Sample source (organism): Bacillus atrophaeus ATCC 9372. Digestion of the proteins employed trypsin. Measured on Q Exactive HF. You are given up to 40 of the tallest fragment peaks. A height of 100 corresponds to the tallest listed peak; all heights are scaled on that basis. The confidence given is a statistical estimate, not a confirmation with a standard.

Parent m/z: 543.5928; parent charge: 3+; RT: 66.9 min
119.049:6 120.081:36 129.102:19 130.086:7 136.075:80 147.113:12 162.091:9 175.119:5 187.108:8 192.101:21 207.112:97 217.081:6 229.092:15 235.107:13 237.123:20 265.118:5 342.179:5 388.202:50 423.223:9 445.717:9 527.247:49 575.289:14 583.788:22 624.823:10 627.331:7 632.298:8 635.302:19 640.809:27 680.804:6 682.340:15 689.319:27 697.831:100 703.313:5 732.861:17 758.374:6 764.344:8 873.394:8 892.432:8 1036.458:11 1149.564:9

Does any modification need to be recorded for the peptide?
No.

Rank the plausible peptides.
SFNNIYDMAQNRR
Est. probability: 99%

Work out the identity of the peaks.
m/z 120.08: F immonium
m/z 136.08: Y immonium
m/z 175.12: y1
m/z 207.11: a2
m/z 229.09: internal-NN
m/z 235.11: b2
m/z 342.18: internal-NNI
m/z 388.20: y6++
m/z 445.72: y7++
m/z 527.25: y8++
m/z 583.79: y9++
m/z 627.33: y5-NH3
m/z 632.30: y10-NH3++
m/z 640.81: y10++
m/z 689.32: y11-NH3++
m/z 697.83: y11++
m/z 758.37: y6-NH3
m/z 873.39: y7-NH3
m/z 1036.46: y8-NH3